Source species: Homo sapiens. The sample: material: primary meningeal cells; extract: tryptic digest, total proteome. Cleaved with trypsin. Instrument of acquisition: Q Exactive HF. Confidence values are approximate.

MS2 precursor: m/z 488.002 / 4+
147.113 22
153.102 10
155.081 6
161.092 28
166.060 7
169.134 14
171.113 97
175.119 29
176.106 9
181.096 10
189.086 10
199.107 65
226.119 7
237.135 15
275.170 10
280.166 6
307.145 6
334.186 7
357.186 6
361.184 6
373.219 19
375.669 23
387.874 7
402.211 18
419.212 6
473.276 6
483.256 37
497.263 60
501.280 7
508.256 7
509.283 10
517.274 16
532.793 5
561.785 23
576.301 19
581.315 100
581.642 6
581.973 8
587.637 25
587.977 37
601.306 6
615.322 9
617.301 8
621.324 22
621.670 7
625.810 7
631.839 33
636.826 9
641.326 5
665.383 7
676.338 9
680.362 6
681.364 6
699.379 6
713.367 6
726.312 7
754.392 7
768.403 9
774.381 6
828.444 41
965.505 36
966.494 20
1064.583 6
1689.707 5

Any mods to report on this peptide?
No, there is none to report.

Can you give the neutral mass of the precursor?
It is 1947.979 Da, since (m/z − 1.00728) × 4 gives that value.

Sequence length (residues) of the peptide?
17 residues long.

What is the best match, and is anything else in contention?
STGRVPTQEPTHREPTR
Match confidence: 99%

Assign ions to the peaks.
161.092: a2
175.119: y1
189.086: b2
373.219: y3
402.211: b4
483.256: b13^3+
497.263: y8^2+
501.280: b5
561.785: y9^2+
587.637: y15^3+
587.977: y15^3+ 13C
617.301: y10-NH3^2+
621.324: y16^3+
625.810: y10^2+
641.326: y5-NH3
676.338: y11^2+
681.364: b7-H2O
699.379: b7

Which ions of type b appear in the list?
b2, b4, b5, b7 and b13.

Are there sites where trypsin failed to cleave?
The sequence shows 2: after R4 and R13.

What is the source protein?
KN motif and ankyrin repeat domain-containing protein 2 (KANK2, Q63ZY3), residues 443 to 459.

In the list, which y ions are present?
y1, y3, y8, y9, y10, y11, y15 and y16.